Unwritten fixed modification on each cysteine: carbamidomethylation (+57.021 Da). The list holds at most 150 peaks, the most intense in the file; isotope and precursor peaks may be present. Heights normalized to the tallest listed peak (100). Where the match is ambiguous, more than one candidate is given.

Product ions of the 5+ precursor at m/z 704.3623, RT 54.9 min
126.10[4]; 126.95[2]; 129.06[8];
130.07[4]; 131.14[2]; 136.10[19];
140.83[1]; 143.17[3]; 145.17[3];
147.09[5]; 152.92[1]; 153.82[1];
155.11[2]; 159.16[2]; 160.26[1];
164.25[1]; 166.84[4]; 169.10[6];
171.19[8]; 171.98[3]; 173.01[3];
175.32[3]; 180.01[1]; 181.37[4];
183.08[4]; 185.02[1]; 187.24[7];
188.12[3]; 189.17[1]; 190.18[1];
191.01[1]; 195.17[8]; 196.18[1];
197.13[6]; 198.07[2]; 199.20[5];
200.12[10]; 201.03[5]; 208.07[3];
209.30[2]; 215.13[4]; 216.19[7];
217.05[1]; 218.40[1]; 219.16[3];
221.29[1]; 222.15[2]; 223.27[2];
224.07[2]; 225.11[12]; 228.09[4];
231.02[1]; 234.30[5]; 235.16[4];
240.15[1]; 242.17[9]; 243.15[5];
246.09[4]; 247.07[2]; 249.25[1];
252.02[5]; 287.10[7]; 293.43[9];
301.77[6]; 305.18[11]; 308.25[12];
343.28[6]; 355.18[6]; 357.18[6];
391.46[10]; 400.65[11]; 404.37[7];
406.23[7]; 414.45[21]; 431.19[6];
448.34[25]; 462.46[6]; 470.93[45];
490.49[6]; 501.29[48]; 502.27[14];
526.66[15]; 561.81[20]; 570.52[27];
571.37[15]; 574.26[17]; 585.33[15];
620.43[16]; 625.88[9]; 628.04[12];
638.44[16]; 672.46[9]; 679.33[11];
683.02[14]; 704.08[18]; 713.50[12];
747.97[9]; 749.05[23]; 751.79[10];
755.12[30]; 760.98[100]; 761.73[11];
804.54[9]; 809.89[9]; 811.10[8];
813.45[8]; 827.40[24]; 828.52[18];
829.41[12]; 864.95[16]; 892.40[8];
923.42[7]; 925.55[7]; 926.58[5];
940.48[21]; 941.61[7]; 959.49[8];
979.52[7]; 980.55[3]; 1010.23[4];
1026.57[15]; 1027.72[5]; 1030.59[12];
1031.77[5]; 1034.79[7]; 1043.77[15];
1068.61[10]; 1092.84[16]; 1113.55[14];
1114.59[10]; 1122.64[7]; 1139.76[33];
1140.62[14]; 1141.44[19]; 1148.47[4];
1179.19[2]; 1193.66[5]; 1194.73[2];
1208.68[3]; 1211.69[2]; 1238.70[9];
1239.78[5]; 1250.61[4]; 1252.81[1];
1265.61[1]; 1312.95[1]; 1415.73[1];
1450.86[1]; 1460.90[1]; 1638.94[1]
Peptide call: HGIYNQNLQAVPPTGSISYINHSTSSIHPVASK
ID confidence: high
Molecular formula: C155H241N45O49 | Monoisotopic mass: 3516.7750 Da | Precursor mass error: +0.0 ppm | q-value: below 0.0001 | From protein: Ribonucleoside-diphosphate reductase subunit alpha 1 (nrdE1, P0CG99) | Location: 584-616 | Precursor neutral mass: 3516.775 Da | Residues the ladder does not order: H1-G2, Y4-N5, Q9-A10, T14-I20, S25-I27
Fragment annotation: imm(Y) 136.10, y1 147.09, b2 195.17, y2-H2O 216.19, y2 234.30, y3-H2O 287.10, b5^2+ 293.43, y3 305.18, b3 308.25, b6^2+ 357.18, y4 404.37, b7^2+ 414.45, b8^2+ 470.93, y5 501.29, y5 isotope 502.27, b10^2+ 570.52, b5 585.33, y12^2+ 625.88, y6 638.44, y13^2+ 683.02, b6 713.50, y22^3+ 760.98, b7 827.40, y9 925.55, y9 isotope 926.58, b8 940.48, b8 isotope 941.61, y10 1026.57, y10 isotope 1027.72, y20^2+ 1043.77, b9 or b20-H2O^2+ 1068.61, y11 1113.55, y11 isotope 1114.59, b10-NH3 1122.64, b10 1139.76, b11 1238.70, b11 isotope 1239.78, y12 1250.61

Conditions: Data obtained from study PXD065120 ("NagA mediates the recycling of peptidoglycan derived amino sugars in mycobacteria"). Taxon: Mycolicibacterium smegmatis. Conditions of this sample: material: whole cells; medium: Middlebrook 7H9; time: mid-exponential phase (OD600 0.8); genotype: wild type. The protease used was trypsin. For these measurements the instrument was Orbitrap Fusion. Expect fragment mass errors of up to 0.5 m/z.